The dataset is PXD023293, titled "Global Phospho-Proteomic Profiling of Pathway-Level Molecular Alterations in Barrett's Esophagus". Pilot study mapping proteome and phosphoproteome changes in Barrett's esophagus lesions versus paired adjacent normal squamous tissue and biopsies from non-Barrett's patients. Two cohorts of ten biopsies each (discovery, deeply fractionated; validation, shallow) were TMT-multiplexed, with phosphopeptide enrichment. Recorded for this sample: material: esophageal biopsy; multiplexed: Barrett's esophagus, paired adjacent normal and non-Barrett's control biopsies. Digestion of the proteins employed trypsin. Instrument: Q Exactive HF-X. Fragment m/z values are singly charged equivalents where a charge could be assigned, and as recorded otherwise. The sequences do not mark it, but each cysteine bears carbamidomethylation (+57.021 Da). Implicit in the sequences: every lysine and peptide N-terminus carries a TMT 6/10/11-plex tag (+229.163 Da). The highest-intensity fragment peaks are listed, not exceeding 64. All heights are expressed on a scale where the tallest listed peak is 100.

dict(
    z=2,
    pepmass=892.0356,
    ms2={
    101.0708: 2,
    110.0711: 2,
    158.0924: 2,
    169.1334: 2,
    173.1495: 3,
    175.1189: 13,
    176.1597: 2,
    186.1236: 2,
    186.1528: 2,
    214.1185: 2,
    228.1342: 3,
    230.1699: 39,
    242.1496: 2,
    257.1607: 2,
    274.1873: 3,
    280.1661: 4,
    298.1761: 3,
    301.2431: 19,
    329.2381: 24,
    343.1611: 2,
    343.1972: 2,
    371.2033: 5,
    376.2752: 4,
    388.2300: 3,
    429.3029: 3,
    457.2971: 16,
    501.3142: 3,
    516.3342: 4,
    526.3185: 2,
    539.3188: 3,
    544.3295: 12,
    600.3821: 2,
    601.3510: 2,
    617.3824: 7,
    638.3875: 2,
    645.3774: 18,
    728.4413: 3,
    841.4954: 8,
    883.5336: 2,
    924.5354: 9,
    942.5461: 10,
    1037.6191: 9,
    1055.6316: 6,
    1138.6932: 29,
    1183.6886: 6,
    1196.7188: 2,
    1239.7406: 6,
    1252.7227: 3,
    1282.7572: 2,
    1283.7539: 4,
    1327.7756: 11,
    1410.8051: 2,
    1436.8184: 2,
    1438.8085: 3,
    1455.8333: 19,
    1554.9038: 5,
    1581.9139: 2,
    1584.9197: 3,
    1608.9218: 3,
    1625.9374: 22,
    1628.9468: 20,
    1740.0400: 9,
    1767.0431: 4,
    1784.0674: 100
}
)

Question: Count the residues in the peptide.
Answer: Its length is 14 residues.

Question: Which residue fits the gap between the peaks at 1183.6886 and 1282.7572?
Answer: A gap of 99.0686 fits valine (V), residue mass 99.0684.

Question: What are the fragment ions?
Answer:
175.1189,y1 +R
274.1873,y2 +V
388.2300,y3 +N
501.3142,y4 +I
600.3821,y5 +V
728.4413,y6 +Q
1138.6932,y10
1239.7406,y11 +T
329.2381,b1 +V
457.2971,b2 +Q
544.3295,b3 +S
645.3774,b4 +T
841.4954,b6 +PV
942.5461,b7 +T
1055.6316,b8 +I
1183.6886,b9 +Q
1282.7572,b10 +V
158.0924,y1-NH3
257.1607,y2-NH3
371.2033,y3-NH3
1436.8184,y13-H2O
526.3185,b3-H2O
924.5354,b7-H2O
1037.6191,b8-H2O
301.2431,a1
429.3029,a2
516.3342,a3
617.3824,a4
186.1236,internal-NV-CO
214.1185,internal-NV
228.1342,internal-QV
242.1496,internal-IQ
280.1661,internal-TPV-H2O
298.1761,internal-TPV
343.1972,internal-TIQ
539.3188,internal-PVTIQ
638.3875,internal-PVTIQV
101.0708,immonium Q
230.1699,intact tag

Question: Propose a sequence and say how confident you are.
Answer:
1. VQSTPVTIQVINVR (almost certain, 99%)

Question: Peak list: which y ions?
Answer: y1, y2, y3, y4, y5, y6, y10 and y11.

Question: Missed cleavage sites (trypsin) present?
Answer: The peptide contains none.